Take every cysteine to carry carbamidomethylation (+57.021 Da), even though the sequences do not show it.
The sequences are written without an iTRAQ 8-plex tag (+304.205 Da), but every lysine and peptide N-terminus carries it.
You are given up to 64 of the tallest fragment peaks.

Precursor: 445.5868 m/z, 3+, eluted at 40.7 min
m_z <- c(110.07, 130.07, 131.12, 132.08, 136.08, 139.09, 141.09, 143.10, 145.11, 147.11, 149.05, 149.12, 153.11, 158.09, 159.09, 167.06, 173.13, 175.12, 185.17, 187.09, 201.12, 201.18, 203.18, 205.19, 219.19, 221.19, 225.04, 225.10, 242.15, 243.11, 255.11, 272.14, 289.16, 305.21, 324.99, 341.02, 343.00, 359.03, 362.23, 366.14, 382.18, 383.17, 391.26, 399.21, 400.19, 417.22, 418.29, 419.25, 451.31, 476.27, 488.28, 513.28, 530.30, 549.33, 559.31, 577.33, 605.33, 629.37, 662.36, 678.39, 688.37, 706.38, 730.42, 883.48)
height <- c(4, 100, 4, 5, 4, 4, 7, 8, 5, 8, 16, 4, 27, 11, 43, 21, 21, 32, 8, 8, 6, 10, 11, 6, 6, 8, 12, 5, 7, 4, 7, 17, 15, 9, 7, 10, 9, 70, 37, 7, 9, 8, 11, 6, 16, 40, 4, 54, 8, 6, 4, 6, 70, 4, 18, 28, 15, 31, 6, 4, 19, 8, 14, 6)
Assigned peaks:
mz,ion
175.12,y1 +R
289.16,y2 +N
417.22,y3 +Q
530.30,y4 +I
629.37,y5 +V
730.42,y6 +T
362.23,b1 +G
419.25,b2 +G
605.33,b3 +W
706.38,b4 +T
158.09,y1-NH3
272.14,y2-NH3
399.21,y3-H2O
400.19,y3-NH3
513.28,y4-NH3
688.37,b4-H2O
391.26,a2
577.33,a3
678.39,a4
173.13,int. TV-CO
201.12,int. TV
242.15,int. IQ
243.11,int. QN
159.09,Imm-W
Match: GGWTVIQNR
Confidence in the match: firm
Elemental formula: C52[13C]7H95N18[15N]O16
Calculated monoisotopic mass: 1333.7409 Da
Precursor mass error: -1.8 ppm
Matched intensity: 52%
Measured neutral mass: 1333.739 Da

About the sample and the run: The sample material stems from Sus scrofa domesticus. The sample: run type: fraction series; strain: Duroc x Landrace x Large White crossbred; material: longissimus dorsi skeletal muscle; multiplexed diets: control (1.31% lysine), lysine deficiency (0.83% lysine), lysine rescue, pooled reference; fraction: 10. Proteolytic enzyme: trypsin. Spectra were recorded on Orbitrap Fusion using HCD fragmentation.